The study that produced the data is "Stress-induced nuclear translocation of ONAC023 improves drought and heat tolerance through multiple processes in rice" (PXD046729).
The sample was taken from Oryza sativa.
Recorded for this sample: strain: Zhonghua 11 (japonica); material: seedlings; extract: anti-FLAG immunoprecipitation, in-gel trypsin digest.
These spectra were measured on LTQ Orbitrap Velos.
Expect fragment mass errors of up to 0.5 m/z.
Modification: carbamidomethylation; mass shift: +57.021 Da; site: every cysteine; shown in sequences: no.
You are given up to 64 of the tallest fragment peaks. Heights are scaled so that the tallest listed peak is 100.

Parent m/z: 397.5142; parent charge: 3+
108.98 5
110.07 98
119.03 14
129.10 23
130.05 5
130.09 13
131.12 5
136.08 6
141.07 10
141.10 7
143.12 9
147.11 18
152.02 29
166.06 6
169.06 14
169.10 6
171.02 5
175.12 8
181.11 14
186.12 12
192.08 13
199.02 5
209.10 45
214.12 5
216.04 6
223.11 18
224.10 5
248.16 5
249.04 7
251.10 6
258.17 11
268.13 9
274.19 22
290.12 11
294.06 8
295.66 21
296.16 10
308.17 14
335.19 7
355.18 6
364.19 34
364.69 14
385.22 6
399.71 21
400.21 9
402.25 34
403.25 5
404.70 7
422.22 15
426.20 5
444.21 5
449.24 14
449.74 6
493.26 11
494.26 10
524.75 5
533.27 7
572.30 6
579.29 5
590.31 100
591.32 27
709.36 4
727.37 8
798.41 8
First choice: K[+42.0106]DPMSPASCR
Confidence: 50%
Lower-ranked matches: [+42.0106]-KDPMSPASCR, probability 45%
These differ only in where the modification sits.
Explained peaks, assuming the first: 143.12 is a_1; 175.12 is y_1; 192.08 is b_3++; 268.13 is b_2-H2O; 295.66 is y_5++; 335.19 is y_2; 355.18 is a_3; 385.22 is b_7++; 404.70 is y_7++; 422.22 is y_3; 493.26 is y_4; 590.31 is y_5; 591.32 is y_5 13C